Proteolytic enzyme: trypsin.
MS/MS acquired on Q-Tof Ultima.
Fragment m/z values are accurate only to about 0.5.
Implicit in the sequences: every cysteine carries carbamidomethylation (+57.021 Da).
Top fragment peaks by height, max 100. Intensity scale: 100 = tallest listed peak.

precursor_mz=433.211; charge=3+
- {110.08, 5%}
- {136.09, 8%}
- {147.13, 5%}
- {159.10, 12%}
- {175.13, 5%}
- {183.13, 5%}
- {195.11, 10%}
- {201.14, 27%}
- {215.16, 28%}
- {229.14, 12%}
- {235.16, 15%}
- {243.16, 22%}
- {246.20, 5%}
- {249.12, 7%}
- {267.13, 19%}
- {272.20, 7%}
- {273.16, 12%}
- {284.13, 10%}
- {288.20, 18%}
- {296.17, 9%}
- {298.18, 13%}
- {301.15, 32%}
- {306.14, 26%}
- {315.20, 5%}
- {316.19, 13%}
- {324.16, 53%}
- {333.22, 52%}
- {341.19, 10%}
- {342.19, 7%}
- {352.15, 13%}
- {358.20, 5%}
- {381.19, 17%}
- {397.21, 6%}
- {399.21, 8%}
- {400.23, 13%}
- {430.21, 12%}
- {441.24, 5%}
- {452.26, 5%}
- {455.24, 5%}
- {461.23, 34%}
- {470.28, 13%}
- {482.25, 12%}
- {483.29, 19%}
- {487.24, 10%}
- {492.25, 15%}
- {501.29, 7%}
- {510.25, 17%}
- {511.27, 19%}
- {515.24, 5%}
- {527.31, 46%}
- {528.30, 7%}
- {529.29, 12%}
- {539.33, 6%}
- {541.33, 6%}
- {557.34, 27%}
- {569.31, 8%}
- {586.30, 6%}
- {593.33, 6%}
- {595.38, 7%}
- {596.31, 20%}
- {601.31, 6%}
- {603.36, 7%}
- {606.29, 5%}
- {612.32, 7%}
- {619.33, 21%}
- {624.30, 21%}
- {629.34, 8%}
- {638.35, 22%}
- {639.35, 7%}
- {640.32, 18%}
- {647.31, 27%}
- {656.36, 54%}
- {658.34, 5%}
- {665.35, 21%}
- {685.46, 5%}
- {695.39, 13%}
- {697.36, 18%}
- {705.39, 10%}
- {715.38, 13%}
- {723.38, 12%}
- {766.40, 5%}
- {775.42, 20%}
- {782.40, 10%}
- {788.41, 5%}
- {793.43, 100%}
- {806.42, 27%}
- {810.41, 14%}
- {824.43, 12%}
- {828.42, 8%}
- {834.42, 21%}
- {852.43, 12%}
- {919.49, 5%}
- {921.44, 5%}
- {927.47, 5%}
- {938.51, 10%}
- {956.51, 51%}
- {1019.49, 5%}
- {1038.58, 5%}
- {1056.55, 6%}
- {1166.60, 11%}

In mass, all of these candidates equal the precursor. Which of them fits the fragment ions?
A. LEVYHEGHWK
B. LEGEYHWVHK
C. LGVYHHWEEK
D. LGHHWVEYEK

LEVYHEGHWK, listed as A.

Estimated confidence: very high, 99%
Ions assigned:
110.08  immonium H
136.09  immonium Y
147.13  y1
159.10  immonium W
215.16  a2
243.16  b2
315.20  y2-H2O
316.19  y2-NH3
324.16  b3-H2O
333.22  y2
397.21  y6^2+
452.26  y3-H2O
470.28  y3
483.29  b8^2+
487.24  b4-H2O
510.25  y4-NH3
527.31  y4
624.30  b5-H2O
638.35  y5-H2O
656.36  y5
775.42  y6-H2O
793.43  y6
810.41  b7-H2O
828.42  b7
938.51  y7-H2O
956.51  y7
1166.60  y9-H2O